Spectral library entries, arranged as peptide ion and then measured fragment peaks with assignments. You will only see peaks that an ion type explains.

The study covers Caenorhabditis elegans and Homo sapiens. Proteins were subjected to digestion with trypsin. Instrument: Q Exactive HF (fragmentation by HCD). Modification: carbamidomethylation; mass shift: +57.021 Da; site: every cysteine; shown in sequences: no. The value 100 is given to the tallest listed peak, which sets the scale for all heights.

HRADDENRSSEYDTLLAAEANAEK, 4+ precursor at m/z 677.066
788.325,100 "b13²⁺";829.844,85 "b14-H2O²⁺";895.390,72 "b15²⁺";803.389,65 "y8";838.850,64 "b14²⁺";732.351,45 "y7";
186.088,34 "int AN";532.272,26 "y5";916.477,26 "y9";661.317,24 "y6";649.277,24 "b11²⁺";951.930,18 "b16²⁺";
525.886,15 "b13³⁺";595.258,14 "b5";730.815,14 "b12²⁺";886.388,14 "b15-H2O²⁺";559.567,13 "b14³⁺";461.240,11 "y4";
347.190,10 "y3";258.147,9 "y2-H2O";197.128,8 "int TL-H2O";987.441,8 "b17²⁺";272.125,8 "int AAE";643.307,8 "y6-H2O";
215.139,8 "int TL";480.231,6 "b4";386.164,6 "int AEAN";201.088,6 "int AE";779.329,6 "b13-H2O²⁺";315.130,6 "int EAN";
779.817,6 "b13-NH3²⁺";786.364,5 "y8-NH3";217.082,5 "int SE"
Confidence in the match: near certain

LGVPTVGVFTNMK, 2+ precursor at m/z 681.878
120.081,100 "imm(F)";171.113,82 "b2";796.404,55 "y7";147.113,43 "y1";129.103,39 "y1-H2O";895.473,38 "y8";
1093.573,34 "y10";996.521,33 "y9";640.314,28 "y5";547.291,27 "y10²⁺";130.087,24 "y1-NH3";280.165,21 "int VPT-H2O";
493.244,17 "y4";392.197,12 "y3";270.182,11 "b3";739.381,10 "y6";355.199,9 "int GVPT";104.053,8 "imm(M)";
454.270,8 "int PTVGV";278.153,7 "y2";143.118,7 "a2";298.176,7 "int VPT";258.145,7 "int TVG";363.166,5 "int FTN";
375.171,5 "y3-NH3"
Confidence in the match: near certain

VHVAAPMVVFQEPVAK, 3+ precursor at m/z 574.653
120.081,100 "imm(F)";478.278,87 "b5";414.271,72 "y4";706.373,45 "b7";237.135,36 "b2";218.150,34 "y2";
818.442,33 "y7";336.204,29 "b3";147.113,26 "y1";805.436,25 "b8";129.103,25 "y1-H2O";671.374,19 "y6";
288.169,17 "b6²⁺";130.086,16 "y1-NH3";407.242,16 "b4";525.306,15 "y5-H2O";654.346,15 "y6-NH3";268.166,14 "int PVA";
543.313,11 "y5";450.283,10 "a5";200.139,9 "y2-H2O";201.123,9 "y2-NH3";405.176,9 "int FQE";777.446,6 "a8";
317.219,5 "y3";653.359,5 "y6-H2O";678.372,5 "a7";904.502,4 "b9";409.721,4 "y7²⁺"
Confidence in the match: near certain